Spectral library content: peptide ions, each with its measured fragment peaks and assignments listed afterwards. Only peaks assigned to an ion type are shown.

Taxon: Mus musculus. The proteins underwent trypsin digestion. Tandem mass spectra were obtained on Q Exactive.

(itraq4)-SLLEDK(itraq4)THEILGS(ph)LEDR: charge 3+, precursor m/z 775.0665
(102.055;14) <E immonium>
(110.072;36) <H immonium>
(112.087;4) <R-NH3 immonium>
(145.109;35) <whole tag>
(158.092;12) <y1-NH3+>
(175.119;100) <y1+>
(204.146;7) <a1+>
(232.141;35) <b1+>
(267.109;7) <int HE>
(273.119;5) <y2-NH3+>
(290.146;44) <y2+>
(317.229;7) <a2+>
(345.224;26) <b2+>
(430.316;5) <a3+>
(458.309;19) <b3+>
(487.792;17) <b6++>
(529.307;5) <b7-H2O++>
(532.273;13) <y4+>
(538.320;4) <b7++>
(587.352;5) <b4+>
(597.840;5) <b8-H2O++>
(606.845;19) <b8++>
(658.314;32) <y6-H3PO4+>
(671.367;49) <b9++>
(702.380;27) <b5+>
(727.909;21) <b10++>
(742.402;21) <precursor-H3PO4+++>
(762.418;28) <y12-H3PO4++>
(771.403;28) <y7-H3PO4+>
(819.927;5) <y13-H3PO4++>
(884.489;27) <y8-H3PO4+>
(940.991;16) <y15-H3PO4++>
(1013.526;23) <y9-H3PO4+>
(1150.578;7) <y10-H3PO4+>
(1251.633;5) <y11-H3PO4+>
Match confidence: 0.99

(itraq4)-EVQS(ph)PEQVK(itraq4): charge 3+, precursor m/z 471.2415
(101.071;23) <Q immonium>
(145.109;15) <whole tag>
(246.157;5) <a1+>
(274.153;38) <b1+>
(291.215;100) <y1+>
(373.221;48) <b2+>
(390.283;65) <y2+>
(447.220;4) <y6-H2O++>
(500.331;8) <y3-H2O+>
(501.280;21) <b3+>
(501.316;62) <y3-NH3+>
(518.344;8) <y3+>
(570.300;34) <b4-H3PO4+>
(629.375;29) <y4-H2O+>
Match confidence: 0.99

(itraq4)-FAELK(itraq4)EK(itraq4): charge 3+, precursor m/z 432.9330
(102.055;8) <E immonium>
(120.081;73) <F immonium>
(145.109;65) <whole tag>
(173.092;6) <int AE-CO>
(201.087;10) <int AE>
(264.182;12) <a1+>
(291.214;64) <y1+>
(292.177;19) <b1+>
(346.731;24) <y3++>
(402.247;27) <y2-H2O+>
(403.273;88) <y4++>
(420.257;51) <y2+>
(439.273;9) <b5++>
(458.788;23) <y5-H2O++>
(464.265;9) <a3+>
(467.795;25) <y5++>
(492.258;28) <b3+>
(503.313;100) <y6++>
(515.332;6) <int ELK(itraq4)>
(586.368;9) <int AELK(itraq4)>
(605.341;8) <b4+>
(692.454;21) <y3+>
(805.539;16) <y4+>
(934.578;13) <y5+>
(1005.621;3) <y6+>
Match confidence: 0.99

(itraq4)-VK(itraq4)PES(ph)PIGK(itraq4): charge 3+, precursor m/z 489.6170
(145.109;38) <whole tag>
(216.182;6) <a1+>
(227.102;3) <int PE>
(244.177;9) <b1+>
(258.690;20) <b2++>
(279.690;7) <y4++>
(291.215;21) <y1+>
(314.201;3) <y5-H3PO4++>
(348.236;100) <y2+>
(370.258;10) <int K(itraq4)P>
(371.739;22) <b4++>
(406.249;66) <b5-H3PO4++>
(454.775;19) <b6-H3PO4++>
(456.958;43) <precursor-H3PO4+++>
(461.320;31) <y3+>
(511.318;3) <b7-H3PO4++>
(511.821;3) <b7-H3PO4++ isotope>
(516.375;12) <b2+>
(558.373;33) <y4+>
(563.348;13) <y8-H3PO4++>
(627.395;19) <y5-H3PO4+>
(756.438;2) <y6-H3PO4+>
(811.485;7) <b5-H3PO4+>
(853.491;15) <y7-H3PO4+>
Match confidence: 0.99

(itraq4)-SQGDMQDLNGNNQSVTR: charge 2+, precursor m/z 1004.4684
(112.087;5) <R-NH3 immonium>
(145.109;16) <whole tag>
(158.093;6) <y1-NH3+>
(175.119;27) <y1+>
(204.145;15) <a1+>
(232.140;24) <b1+>
(243.109;3) <int NQ>
(259.140;7) <y2-NH3+>
(276.167;13) <y2+>
(332.205;6) <a2+>
(342.190;3) <b2-H2O+>
(360.200;12) <b2+>
(375.236;5) <y3+>
(417.222;17) <b3+>
(462.268;11) <y4+>
(514.238;4) <b4-H2O+>
(515.221;5) <b4-NH3+>
(532.249;100) <b4+>
(573.300;3) <y5-NH3+>
(590.326;7) <y5+>
(635.292;4) <a5+>
(663.289;16) <b5+>
(687.342;3) <y6-NH3+>
(704.371;7) <y6+>
(791.350;14) <b6+>
(801.388;3) <y7-NH3+>
(818.412;5) <y7+>
(858.409;3) <y8-NH3+>
(875.433;23) <y8+>
(888.364;3) <b7-H2O+>
(889.349;6) <b7-NH3+>
(906.374;23) <b7+>
(972.454;6) <y9-NH3+>
(989.477;20) <y9+>
(995.955;3) <precursor-NH3++>
(1019.455;4) <b8+>
(1085.537;5) <y10-NH3+>
(1102.560;39) <y10+>
(1200.564;5) <y11-NH3+>
(1217.586;17) <y11+>
(1328.625;6) <y12-NH3+>
(1345.644;7) <y12+>
(1459.651;3) <y13-NH3+>
(1476.685;14) <y13+>
(1591.703;3) <y14+>
(1648.730;4) <y15+>
(1649.723;6) <y15+ isotope>
(1759.774;4) <y16-NH3+>
Match confidence: 0.99